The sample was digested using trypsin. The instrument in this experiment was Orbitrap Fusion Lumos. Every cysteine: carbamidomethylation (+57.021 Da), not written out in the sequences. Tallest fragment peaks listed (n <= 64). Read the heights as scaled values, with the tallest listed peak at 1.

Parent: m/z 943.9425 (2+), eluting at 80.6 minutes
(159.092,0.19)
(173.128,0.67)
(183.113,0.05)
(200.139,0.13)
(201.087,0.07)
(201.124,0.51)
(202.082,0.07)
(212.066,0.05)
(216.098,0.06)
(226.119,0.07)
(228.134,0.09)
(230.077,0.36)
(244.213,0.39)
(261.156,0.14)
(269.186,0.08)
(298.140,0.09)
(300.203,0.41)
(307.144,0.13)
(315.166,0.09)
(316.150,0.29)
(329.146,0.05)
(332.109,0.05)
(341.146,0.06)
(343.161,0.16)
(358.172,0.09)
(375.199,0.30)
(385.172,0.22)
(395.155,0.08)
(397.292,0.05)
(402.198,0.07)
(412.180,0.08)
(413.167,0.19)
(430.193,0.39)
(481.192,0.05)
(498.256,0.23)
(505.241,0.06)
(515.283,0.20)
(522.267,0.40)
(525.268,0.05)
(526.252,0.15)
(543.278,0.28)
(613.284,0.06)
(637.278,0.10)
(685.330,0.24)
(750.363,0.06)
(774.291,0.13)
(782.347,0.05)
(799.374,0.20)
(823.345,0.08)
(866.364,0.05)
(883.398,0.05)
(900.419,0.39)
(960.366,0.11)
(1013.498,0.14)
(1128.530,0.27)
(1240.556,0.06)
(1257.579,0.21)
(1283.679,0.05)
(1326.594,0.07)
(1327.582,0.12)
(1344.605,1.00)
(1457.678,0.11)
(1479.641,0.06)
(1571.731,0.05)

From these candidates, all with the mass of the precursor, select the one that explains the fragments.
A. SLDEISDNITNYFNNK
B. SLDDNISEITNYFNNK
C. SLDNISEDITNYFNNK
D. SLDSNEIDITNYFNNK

C, peptide SLDNISEDITNYFNNK. Ion matches (b and y): 10 for A, 10 for B, 16 for C and 11 for D.

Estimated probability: 0.99
Assigned peaks:
| m/z | ion |
|---|---|
| 173.128 | a2 |
| 183.113 | b2-H2O |
| 200.139 | int NI-CO |
| 201.124 | b2 |
| 202.082 | int DN-CO |
| 216.098 | int TN |
| 228.134 | int NI |
| 230.077 | int DN |
| 261.156 | y2 |
| 298.140 | b3-H2O |
| 315.166 | int NIS |
| 316.150 | b3 |
| 332.109 | int SED |
| 343.161 | int LDN |
| 358.172 | y3-NH3 |
| 375.199 | y3 |
| 402.198 | a4 |
| 412.180 | b4-H2O |
| 413.167 | b4-NH3 |
| 430.193 | b4 |
| 498.256 | y8-H2O²⁺ |
| 505.241 | y4-NH3 |
| 515.283 | a5 |
| 522.267 | y4 |
| 525.268 | b5-H2O |
| 526.252 | b5-NH3 |
| 543.278 | b5 |
| 613.284 | b6-NH3 |
| 685.330 | y5 |
| 782.347 | y6-NH3 |
| 799.374 | y6 |
| 883.398 | y7-NH3 |
| 900.419 | y7 |
| 1013.498 | y8 |
| 1128.530 | y9 |
| 1240.556 | y10-NH3 |
| 1257.579 | y10 |
| 1326.594 | y11-H2O |
| 1327.582 | y11-NH3 |
| 1344.605 | y11 |
| 1457.678 | y12 |
| 1571.731 | y13 |